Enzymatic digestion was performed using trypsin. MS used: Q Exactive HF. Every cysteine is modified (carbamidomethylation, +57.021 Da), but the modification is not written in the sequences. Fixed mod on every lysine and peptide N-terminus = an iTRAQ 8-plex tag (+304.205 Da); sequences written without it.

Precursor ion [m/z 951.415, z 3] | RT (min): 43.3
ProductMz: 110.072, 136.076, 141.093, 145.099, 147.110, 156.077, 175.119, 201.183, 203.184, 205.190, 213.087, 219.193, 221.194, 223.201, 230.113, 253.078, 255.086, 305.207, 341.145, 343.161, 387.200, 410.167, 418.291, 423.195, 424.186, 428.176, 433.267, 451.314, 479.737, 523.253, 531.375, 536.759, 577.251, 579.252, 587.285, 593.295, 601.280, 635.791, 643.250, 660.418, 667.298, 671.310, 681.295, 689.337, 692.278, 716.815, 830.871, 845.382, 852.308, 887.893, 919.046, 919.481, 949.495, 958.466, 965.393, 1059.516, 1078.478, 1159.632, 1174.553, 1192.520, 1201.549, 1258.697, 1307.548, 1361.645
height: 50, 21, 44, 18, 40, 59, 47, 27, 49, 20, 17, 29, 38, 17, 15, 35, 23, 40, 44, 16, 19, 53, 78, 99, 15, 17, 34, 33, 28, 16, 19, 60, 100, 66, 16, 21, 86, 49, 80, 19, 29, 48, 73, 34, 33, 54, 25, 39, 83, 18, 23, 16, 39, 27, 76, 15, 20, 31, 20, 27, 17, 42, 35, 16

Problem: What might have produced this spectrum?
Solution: QCHDINECAIDNLLCDGGQCR, secure

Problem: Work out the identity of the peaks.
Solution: 110.072 [H immonium], 175.119 [y1+], 343.161 [int DIN], 423.195 [b4++], 433.267 [b1+], 479.737 [b5++], 536.759 [b6++], 577.251 [y5+], 593.295 [b2+], 601.280 [b7++], 681.295 [b8++], 692.278 [y6+], 716.815 [b9++], 830.871 [b11++], 845.382 [b4+], 852.308 [y7+], 887.893 [b12++], 958.466 [b5+], 965.393 [y8+], 1078.478 [y9+], 1192.520 [y10+], 1201.549 [b7+], 1307.548 [y11+]

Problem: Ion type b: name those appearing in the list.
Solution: b1, b2, b4, b5, b6, b7, b8, b9, b11 and b12.

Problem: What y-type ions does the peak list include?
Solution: y1, y5, y6, y7, y8, y9, y10 and y11.